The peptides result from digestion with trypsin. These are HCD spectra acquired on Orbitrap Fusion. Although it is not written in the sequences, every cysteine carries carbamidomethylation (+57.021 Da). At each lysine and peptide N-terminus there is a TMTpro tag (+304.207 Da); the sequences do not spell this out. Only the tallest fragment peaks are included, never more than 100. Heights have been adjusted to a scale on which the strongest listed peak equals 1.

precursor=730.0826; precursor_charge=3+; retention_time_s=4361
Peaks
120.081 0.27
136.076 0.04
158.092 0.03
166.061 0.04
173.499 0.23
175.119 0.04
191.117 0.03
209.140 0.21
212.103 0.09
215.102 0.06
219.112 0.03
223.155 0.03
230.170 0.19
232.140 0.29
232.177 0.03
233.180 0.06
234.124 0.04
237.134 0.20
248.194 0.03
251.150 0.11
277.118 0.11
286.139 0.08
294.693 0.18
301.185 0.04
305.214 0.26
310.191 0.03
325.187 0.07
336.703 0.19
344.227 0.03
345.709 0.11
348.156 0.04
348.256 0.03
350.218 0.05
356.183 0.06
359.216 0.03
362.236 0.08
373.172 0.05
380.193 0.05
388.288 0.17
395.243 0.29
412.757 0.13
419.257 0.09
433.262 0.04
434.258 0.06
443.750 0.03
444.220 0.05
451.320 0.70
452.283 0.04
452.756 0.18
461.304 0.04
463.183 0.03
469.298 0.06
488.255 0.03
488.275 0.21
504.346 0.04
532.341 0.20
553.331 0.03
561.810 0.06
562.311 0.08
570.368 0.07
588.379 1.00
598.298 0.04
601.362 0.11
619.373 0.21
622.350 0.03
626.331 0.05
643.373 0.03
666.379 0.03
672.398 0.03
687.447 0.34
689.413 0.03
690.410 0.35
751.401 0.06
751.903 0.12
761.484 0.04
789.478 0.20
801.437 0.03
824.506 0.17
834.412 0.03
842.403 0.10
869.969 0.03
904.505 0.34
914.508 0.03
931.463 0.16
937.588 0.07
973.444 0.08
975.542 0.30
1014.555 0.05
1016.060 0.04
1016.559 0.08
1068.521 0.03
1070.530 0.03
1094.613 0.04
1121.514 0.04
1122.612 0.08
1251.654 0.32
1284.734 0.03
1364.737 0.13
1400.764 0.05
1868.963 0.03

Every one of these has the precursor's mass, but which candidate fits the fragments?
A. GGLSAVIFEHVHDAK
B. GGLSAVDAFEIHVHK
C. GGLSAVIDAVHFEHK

B, namely GGLSAVDAFEIHVHK.

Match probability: 0.99
Peaks accounted for: y1 at 451.32, y2 at 588.38, y2^2+ at 294.69, y3 at 687.45, y3^2+ at 344.23, y4 at 824.51, y4^2+ at 412.76, y5 at 937.59, y5^2+ at 469.30, y8 at 1284.73, b1 at 362.24, b2 at 419.26, b3 at 532.34, b4 at 619.37, b5 at 690.41, b6 at 789.48, b7 at 904.51, b8 at 975.54, b9 at 1122.61, b10 at 1251.65, b11 at 1364.74, b12^2+ at 751.40, y2-H2O at 570.37, b4-H2O at 601.36, b5-H2O at 672.40, a3 at 504.35, a6 at 761.48, a9 at 1094.61, int. AF-CO at 191.12, int. HV-CO at 209.14, int. VD at 215.10, int. AF at 219.11, int. IH-CO at 223.16, int. HV at 237.13, int. IH at 251.15, int. FE at 277.12, int. AVD at 286.14, int. AFE at 348.16, int. IHV at 350.22, int. SAVD at 373.17, int. EIH at 380.19, int. DAFE at 463.18, F immonium at 120.08, intact tag at 305.21